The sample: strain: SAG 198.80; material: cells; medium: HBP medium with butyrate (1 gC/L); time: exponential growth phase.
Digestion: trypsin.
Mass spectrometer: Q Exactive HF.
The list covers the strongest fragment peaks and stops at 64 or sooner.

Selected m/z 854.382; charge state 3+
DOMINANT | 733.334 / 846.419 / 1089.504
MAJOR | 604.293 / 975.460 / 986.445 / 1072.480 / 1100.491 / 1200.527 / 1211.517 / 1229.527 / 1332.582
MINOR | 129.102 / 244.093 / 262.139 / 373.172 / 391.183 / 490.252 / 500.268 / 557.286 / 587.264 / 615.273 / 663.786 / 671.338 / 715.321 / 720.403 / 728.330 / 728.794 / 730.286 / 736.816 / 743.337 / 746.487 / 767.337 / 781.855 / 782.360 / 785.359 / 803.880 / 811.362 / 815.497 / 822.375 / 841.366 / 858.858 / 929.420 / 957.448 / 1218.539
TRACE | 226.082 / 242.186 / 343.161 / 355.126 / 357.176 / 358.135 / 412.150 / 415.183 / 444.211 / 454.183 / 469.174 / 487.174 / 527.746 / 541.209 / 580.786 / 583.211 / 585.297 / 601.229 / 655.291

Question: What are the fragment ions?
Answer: {"262.139": "y2", "391.183": "y3", "490.252": "y4", "604.293": "y5", "733.334": "y6", "846.419": "y7", "975.460": "y8", "1089.504": "y9", "1218.539": "y10", "1332.582": "y11", "242.186": "b2", "500.268": "b4", "557.286": "b5", "671.338": "b7", "929.420": "b11", "986.445": "b12", "1100.491": "b13", "1229.527": "b14", "615.273": "b14++", "736.816": "b16++", "129.102": "y1-H2O", "373.172": "y3-H2O", "587.264": "y5-NH3", "715.321": "y6-H2O", "957.448": "y8-H2O", "1072.480": "y9-NH3", "1200.527": "y10-H2O", "1211.517": "b14-H2O", "663.786": "b15-NH3++", "226.082": "internal NE-H2O", "244.093": "internal NE", "343.161": "internal ENV", "357.176": "internal NEI", "358.135": "internal NEN", "444.211": "internal KEEG", "487.174": "internal NENE"}

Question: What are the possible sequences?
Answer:
  LKEEGGGGGGSGNENENEIENVEDK | 99%

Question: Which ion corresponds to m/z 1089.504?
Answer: m/z 1089.504 corresponds to y9, i.e. the last 9 residues (NEIENVEDK), charge 1+.

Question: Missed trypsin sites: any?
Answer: Count: 1. Location: after K2.

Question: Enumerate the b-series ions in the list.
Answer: b2, b4, b5, b7, b11, b12, b13, b14 and b16.

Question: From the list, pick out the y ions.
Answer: y2, y3, y4, y5, y6, y7, y8, y9, y10 and y11.